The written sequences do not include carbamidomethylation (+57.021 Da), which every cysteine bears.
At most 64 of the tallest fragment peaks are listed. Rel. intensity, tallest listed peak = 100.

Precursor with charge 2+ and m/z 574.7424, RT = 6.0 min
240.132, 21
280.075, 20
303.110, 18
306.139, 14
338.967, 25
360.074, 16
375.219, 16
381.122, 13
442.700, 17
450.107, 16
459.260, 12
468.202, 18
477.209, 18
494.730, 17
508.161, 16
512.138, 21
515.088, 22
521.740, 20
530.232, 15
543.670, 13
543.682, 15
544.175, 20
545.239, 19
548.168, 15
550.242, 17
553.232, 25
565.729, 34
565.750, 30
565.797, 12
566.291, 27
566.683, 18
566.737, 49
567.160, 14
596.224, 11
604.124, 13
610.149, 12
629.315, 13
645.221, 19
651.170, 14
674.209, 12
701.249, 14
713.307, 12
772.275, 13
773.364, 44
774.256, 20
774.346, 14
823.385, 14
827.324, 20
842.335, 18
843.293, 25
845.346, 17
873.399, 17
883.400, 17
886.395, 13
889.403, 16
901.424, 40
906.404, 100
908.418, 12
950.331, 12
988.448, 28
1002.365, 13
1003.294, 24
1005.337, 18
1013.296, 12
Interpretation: CSQCHTVEK
Chance of being right: 0.95
Other candidates: nothing close
PTMs: only the fixed ones
Molecular formula: C44H73N15O17S2
Calculated monoisotopic mass: 1147.4750 Da
Mass error: -4.2 ppm
Intensity explained: 19%
Bond coverage: 5 of 8
From protein: Cytochrome c (CYCS, P99999)
Residues: 15-23
Taxon: Homo sapiens
Residues the ladder does not order: C4-T6, V7-E8
Assigned peaks: y3 at 375.219, y7-NH3^2 at 442.700, y8^2 at 494.730, precursor-H2O^2 at 565.729, y6 at 773.364, b6 at 774.256, y7-H2O at 883.400, y7 at 901.424, y8 at 988.448, b8 at 1002.365

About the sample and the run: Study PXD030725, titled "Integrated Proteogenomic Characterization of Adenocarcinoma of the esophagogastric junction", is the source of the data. This one is from Homo sapiens. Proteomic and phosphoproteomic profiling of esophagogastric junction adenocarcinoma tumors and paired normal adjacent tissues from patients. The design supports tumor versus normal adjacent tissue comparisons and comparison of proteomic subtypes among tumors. The proteins had been digested by trypsin. Data acquired on autoflex.